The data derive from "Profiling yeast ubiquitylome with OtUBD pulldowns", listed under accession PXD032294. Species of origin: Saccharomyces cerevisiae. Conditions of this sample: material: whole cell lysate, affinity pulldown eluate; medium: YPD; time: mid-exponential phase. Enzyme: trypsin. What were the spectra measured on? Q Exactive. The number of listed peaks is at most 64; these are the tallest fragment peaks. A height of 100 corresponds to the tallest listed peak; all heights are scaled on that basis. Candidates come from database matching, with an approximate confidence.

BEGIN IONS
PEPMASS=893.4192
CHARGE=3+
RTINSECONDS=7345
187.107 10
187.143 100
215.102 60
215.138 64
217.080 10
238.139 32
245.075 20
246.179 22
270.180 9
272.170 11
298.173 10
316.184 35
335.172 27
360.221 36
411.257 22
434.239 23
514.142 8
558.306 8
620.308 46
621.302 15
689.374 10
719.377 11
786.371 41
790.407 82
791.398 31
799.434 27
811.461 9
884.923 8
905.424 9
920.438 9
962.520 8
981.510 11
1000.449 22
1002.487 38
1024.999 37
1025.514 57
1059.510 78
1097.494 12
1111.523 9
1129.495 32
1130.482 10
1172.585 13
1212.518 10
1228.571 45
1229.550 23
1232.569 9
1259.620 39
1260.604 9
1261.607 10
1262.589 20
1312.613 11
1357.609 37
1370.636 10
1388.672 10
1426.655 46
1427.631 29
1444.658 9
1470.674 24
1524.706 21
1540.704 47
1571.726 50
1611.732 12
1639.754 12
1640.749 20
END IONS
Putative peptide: VDENGDPIWQHQSLGPDGLGEVGMK - probable, 90%
Modified residues: none
Molecular formula: C115H176N32O40S
Precursor mass error: -3.2 ppm
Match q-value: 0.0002
Precursor neutral mass: 2677.236 Da
Order taken from the database: V1-D2, E3-D6, P7-Q12, G18-L19, G20-E21, G23-K25
Ions assigned: 790.407 = y8+, 1059.510 = y11+, 215.102 = b2+, 620.308 = y6+, 1259.620 = y13+, 1002.487 = y10+, 1024.999 = y19++, 335.172 = y3+, 434.239 = y4+, 621.302 = y13-H2O++, 1172.585 = y12+, 1370.636 = y14-NH3+, 187.107 = a2+, 905.424 = y9+, 1232.569 = y23++